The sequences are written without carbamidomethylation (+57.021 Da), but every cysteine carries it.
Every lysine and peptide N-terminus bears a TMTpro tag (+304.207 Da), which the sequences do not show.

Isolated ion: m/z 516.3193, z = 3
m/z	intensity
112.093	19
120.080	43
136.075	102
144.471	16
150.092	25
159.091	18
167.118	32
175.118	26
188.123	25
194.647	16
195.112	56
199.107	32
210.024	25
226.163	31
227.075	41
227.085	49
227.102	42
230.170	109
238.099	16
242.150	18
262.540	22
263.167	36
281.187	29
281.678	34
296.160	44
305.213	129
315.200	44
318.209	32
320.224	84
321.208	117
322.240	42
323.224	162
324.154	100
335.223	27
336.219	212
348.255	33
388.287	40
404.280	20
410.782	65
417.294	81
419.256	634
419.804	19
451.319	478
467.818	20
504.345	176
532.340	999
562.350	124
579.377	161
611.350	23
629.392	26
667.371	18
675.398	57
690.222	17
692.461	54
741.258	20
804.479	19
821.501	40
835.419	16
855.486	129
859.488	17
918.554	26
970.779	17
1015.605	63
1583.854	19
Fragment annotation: [(532.340, "b2"), (419.256, "b1"), (451.319, "y1"), (504.345, "a2"), (579.377, "y2"), (855.486, "b5"), (305.213, "tag ion"), (562.350, "y2-17"), (324.154, "PPE internal"), (1015.605, "y6"), (195.112, "PP internal"), (692.461, "y3"), (227.102, "PE internal"), (821.501, "y4"), (281.678, "y2-17^2"), (167.118, "PP-28 internal"), (199.107, "PE-28 internal"), (226.163, "y1^2"), (629.392, "b3"), (918.554, "y5"), (804.479, "y4-17"), (242.150, "LQ internal")]
Putative peptide: NLPPELQK
Probability correct: 0.99
Competing matches: none found
Modifications: only the fixed ones
Molecular formula: C58[13C]14H121N13[15N]4O19
Monoisotopic mass: 1545.9376 Da
Intensity explained: 65%
Bond coverage: 7 of 7
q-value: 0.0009
Observed mass: 1545.936 Da
Order taken from the database: none

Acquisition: Proteolysis was carried out with trypsin. Tandem mass spectra were obtained on Orbitrap Exploris 480. Fragments with a clear isotope pattern were recalculated as singly charged ions.